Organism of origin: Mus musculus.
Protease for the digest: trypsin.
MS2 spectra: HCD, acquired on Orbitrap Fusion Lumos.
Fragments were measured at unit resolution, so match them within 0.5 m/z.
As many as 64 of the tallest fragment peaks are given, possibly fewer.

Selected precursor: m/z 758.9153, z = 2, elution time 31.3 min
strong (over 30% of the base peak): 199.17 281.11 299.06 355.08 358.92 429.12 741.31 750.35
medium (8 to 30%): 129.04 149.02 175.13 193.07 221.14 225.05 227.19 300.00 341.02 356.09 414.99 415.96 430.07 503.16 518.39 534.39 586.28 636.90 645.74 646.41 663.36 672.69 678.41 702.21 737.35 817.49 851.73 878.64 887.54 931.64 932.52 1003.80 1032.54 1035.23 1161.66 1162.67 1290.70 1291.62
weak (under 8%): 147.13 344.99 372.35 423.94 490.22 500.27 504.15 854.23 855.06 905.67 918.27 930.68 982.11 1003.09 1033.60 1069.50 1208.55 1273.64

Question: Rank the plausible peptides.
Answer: ILEETNVSLGDKAK (high)

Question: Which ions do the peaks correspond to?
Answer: 147.13 (y1) | 518.39 (y5) | 817.49 (y8) | 931.64 (y9) | 1032.54 (y10) | 1161.66 (y11) | 1290.70 (y12) | 227.19 (b2) | 586.28 (b5) | 129.04 (y1-H2O) | 500.27 (y5-H2O) | 1273.64 (y12-NH3) | 199.17 (a2) | 750.35 (prec-H2O(2+)) | 932.52 (y9 13C) | 1033.60 (y10 13C) | 1162.67 (y11 13C) | 1291.62 (y12 13C)